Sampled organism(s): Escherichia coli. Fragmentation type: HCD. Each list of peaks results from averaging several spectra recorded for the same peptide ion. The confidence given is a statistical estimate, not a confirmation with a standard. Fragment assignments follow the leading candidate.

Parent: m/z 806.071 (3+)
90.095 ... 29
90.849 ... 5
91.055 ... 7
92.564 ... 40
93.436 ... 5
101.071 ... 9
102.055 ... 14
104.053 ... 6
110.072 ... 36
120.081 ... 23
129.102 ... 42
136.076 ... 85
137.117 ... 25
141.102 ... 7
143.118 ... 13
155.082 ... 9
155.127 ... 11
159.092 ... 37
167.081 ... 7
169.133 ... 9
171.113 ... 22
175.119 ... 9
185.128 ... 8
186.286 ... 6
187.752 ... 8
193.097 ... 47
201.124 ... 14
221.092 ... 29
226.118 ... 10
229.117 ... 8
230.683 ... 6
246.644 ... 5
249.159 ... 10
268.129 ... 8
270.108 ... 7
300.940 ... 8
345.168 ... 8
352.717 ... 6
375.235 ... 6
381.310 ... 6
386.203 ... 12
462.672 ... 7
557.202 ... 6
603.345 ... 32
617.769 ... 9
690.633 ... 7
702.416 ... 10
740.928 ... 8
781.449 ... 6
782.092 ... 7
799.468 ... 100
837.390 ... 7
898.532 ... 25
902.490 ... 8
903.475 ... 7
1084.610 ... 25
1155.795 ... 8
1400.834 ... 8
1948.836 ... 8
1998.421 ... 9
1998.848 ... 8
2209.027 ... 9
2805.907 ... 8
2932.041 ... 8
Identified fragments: y1 +R at 175.119, y3 +SL at 375.235, y5 +VE at 603.345, y6 +V at 702.416, y7 +P at 799.468, y8 +V at 898.532, y9 +W at 1084.610, y7-H2O at 781.449, int. PGD at 270.108, imm E at 102.055, imm M at 104.053, imm W at 159.092
Top hit: KAEPGDKTMC[Carbamidomethyl]DVWVPVVESLR (probable, 90%)
Elemental formula: C105H170N28O33S2 | Calculated mass: 2415.1927 Da | Share of listed intensity explained: 28% | Backbone bonds with an ion: 7 of 20 | Protein's organism: Escherichia coli